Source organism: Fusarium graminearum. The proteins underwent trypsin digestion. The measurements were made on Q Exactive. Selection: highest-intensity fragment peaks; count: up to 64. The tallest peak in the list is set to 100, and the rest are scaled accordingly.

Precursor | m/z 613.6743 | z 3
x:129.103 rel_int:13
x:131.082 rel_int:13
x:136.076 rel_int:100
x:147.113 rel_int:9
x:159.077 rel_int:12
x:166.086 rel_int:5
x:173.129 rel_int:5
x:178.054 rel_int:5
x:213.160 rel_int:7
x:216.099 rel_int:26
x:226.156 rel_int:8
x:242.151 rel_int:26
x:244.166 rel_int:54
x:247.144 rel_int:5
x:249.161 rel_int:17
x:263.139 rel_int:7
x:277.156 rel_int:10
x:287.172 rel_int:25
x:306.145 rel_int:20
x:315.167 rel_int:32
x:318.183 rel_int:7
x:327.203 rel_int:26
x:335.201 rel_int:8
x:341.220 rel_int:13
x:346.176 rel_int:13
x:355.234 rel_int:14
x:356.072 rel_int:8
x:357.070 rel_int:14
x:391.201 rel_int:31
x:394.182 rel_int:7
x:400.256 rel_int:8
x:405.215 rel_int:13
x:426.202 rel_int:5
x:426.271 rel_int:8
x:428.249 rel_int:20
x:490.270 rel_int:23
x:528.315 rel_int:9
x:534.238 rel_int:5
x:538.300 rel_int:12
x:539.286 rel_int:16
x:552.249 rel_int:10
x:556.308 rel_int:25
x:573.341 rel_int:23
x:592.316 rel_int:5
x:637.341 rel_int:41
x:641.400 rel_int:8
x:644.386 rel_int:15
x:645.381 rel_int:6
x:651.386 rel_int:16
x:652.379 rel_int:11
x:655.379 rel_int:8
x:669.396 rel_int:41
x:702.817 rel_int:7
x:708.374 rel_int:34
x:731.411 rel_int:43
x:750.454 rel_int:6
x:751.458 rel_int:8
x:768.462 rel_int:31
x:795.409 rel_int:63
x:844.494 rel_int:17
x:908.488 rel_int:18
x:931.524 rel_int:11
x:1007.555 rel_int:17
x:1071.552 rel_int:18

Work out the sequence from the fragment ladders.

Precursor neutral mass is 1838.001 Da (m/z 613.6743, charge state 3+).

From a start of water plus a proton (19.018), the y ions read from the C-terminal end:
y1 147.113: +128.095 = K
y2 244.166: +97.053 = P
y3 391.201: +147.035 = M(+15.99)
y4 490.270: +99.069 = V
y5 637.341: +147.071 = F
y6 708.374: +71.033 = A
y7 795.409: +87.035 = S
y8 908.488: +113.079 = L/I
y9 1071.552: +163.064 = Y
Last y ion to MH+: 767.46 = a stretch of undetermined residues

Here is the b series, read from the N-terminus and starting from a proton (1.007):
b2 159.077: +158.070 = a gap that fits A + S, or G + T (order open)
b3 216.099: +57.022 = G
b4 315.167: +99.068 = V
b5 428.249: +113.082 = L/I
b6 556.308: +128.059 = Q
b7 669.396: +113.088 = L/I
b8 768.462: +99.066 = V
b9 931.524: +163.062 = Y

These singly charged ions give only part of the sequence: [158.070 Da]GVLQLVYLSAFVM[Oxidation]PK. I and L are not distinguished.

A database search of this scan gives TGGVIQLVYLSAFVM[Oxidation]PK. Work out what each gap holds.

- TG: calculated 158.069, observed 158.070
Peptide mass: 1838.001 Da (calculated).

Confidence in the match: very high, 99%
Matched peaks: 129.10 -> y(1)-H2O, 131.08 -> a(2), 136.08 -> immonium Y, 147.11 -> y(1), 159.08 -> b(2), 213.16 -> int VI, 216.10 -> b(3), 226.16 -> y(2)-H2O, 242.15 -> int IQ, 244.17 -> y(2), 247.14 -> int FV, 249.16 -> int YL-CO, 263.14 -> int VY, 277.16 -> int YL, 287.17 -> a(4), 306.15 -> int SAF, 315.17 -> b(4), 318.18 -> int AFV, 327.20 -> y(3)-CH4SO, 341.22 -> int VIQ, 346.18 -> y(6)-NH3^2, 355.23 -> int IQL, 391.20 -> y(3), 394.18 -> int FVM[Oxidation], 400.26 -> a(5), 405.22 -> int SAFV, 426.27 -> y(4)-CH4SO, 428.25 -> b(5), 490.27 -> y(4), 528.32 -> a(6), 538.30 -> b(6)-H2O, 539.29 -> b(6)-NH3, 556.31 -> b(6), 573.34 -> y(5)-CH4SO, 637.34 -> y(5), 641.40 -> a(7), 651.39 -> b(7)-H2O, 669.40 -> b(7), 708.37 -> y(6), 731.41 -> y(7)-CH4SO, 750.45 -> b(8)-H2O, 768.46 -> b(8), 795.41 -> y(7), 844.49 -> y(8)-CH4SO, 908.49 -> y(8), 931.52 -> b(9), 1007.56 -> y(9)-CH4SO, 1071.55 -> y(9)